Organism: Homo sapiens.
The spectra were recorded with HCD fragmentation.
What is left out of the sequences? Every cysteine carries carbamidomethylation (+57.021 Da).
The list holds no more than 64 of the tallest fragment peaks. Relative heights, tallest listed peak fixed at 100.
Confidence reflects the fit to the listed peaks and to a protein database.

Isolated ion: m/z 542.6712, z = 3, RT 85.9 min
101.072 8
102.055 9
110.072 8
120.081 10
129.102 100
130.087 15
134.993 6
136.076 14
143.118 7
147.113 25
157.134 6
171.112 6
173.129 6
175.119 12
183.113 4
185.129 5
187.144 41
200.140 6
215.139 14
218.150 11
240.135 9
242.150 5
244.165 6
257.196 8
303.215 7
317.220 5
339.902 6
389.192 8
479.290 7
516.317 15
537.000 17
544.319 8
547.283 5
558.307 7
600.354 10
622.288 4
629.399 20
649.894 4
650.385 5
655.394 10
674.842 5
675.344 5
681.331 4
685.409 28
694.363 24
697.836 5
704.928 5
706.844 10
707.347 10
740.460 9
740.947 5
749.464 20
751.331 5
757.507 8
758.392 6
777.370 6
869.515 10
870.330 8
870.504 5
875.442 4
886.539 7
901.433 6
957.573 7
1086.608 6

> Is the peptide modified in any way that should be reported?
No, none.

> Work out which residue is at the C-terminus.
Lysine, written K.

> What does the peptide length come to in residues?
It has 15 residues.

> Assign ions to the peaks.
ion	m/z
Q immonium	101.07
E immonium	102.06
b(2)^2+	129.10
y(1)-NH3	130.09
AV-CO internal	143.12
y(1)	147.11
IA-CO internal	157.13
AV internal	171.11
IA internal	185.13
y(2)-H2O	200.14
y(2)	218.15
b(2)	257.20
y(3)	317.22
y(9)^2+	479.29
y(5)	516.32
p-NH3^3+	537.00
y(11)^2+	600.35
y(6)	629.40
y(12)^2+	649.89
b(12)^2+	655.39
y(13)^2+	685.41
b(13)^2+	704.93
b(7)	740.46
y(14)-NH3^2+	740.95
y(14)^2+	749.46
y(7)	757.51
b(8)	869.52
y(8)	886.54
y(9)	957.57
y(10)	1086.61

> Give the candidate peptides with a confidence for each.
KKAVIEAEKIAQVAK
Probability correct: 0.99
Runners-up: none in contention

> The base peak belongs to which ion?
m/z 129.102 is due to b(2)^2+, that is, the first 2 residues (KK), charge 2+.